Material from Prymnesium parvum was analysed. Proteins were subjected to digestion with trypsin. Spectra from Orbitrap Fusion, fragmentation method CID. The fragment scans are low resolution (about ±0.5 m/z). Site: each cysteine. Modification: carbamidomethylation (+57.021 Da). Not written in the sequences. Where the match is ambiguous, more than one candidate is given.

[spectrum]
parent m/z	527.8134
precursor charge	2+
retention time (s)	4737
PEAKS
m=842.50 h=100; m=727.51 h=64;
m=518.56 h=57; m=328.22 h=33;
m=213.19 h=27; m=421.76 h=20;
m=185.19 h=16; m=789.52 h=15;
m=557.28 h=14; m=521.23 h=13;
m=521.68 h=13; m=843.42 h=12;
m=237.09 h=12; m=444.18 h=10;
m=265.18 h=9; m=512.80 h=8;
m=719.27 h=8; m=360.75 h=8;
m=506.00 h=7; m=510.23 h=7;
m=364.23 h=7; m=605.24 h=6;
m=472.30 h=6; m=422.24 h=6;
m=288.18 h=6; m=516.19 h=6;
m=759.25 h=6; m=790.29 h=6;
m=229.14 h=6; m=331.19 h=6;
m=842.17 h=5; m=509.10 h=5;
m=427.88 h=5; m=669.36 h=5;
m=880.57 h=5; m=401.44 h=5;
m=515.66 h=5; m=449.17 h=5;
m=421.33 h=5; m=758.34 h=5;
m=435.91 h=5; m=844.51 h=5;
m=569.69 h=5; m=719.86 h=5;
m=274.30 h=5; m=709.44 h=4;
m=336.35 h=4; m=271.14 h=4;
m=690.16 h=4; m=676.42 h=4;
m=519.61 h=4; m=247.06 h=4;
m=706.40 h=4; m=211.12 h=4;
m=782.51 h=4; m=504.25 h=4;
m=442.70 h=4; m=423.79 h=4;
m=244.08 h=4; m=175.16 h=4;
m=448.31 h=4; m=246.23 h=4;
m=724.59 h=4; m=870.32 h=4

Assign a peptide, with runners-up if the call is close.
VLDPSAALLR (0.99)

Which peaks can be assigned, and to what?
175.16 [y1], 288.18 [y2], 401.44 [y3], 472.30 [y4], 727.51 [y7], 842.50 [y8], 421.76 [y8²⁺], 213.19 [b2], 328.22 [b3], 880.57 [b9], 709.44 [y7-H2O], 185.19 [a2], 518.56 [parent-H2O²⁺], 843.42 [y8+i]

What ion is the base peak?
Assignment for m/z 842.50: y8, i.e. the last 8 residues (DPSAALLR), charge 1+.